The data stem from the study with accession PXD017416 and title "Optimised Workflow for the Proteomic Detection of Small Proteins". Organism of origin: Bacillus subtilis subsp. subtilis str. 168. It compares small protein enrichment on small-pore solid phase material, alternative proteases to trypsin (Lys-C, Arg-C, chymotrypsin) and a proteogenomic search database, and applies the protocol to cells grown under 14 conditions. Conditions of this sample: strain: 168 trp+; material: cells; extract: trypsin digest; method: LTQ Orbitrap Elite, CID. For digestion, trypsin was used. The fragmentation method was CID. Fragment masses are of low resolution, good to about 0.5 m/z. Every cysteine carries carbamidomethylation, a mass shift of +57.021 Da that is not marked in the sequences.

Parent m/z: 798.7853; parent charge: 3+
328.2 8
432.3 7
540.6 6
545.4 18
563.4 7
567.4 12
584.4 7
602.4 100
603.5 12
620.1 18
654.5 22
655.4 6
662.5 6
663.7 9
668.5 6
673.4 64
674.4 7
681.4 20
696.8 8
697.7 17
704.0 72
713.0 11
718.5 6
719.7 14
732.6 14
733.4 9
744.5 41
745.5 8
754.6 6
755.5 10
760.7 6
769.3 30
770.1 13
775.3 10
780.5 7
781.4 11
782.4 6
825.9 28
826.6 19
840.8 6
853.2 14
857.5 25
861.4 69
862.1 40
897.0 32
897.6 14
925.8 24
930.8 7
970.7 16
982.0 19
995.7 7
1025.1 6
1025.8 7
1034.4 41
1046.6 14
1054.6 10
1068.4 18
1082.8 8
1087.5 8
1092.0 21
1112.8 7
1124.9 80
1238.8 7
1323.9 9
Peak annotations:
mz,ion
432.3,y4
545.4,y5
602.4,y6
673.4,y7
744.5,y8
857.5,y9
970.7,y10
1034.4,y21 2+
1092.0,y22 2+
328.2,b3
567.4,b6
681.4,b7
1054.6,b10
1238.8,b12
620.1,b12 2+
663.7,b13 2+
713.0,b14 2+
825.9,b16 2+
861.4,b17 2+
897.0,b18 2+
925.8,b19 2+
982.0,b20 2+
1068.4,b22 2+
1124.9,b23 2+
584.4,y6-H2O
1323.9,y14-NH3
718.5,y15-H2O 2+
1025.1,y21-H2O 2+
1082.8,y22-H2O 2+
654.5,b13-H2O 2+
704.0,b14-H2O 2+
603.5,y6 13C
674.4,y7 13C
745.5,y8 13C
Peptide candidates:
1) [Delta:H(2)C(2)]-SVDPAANPYLALSVLLAAGLDGIK, probability 0.75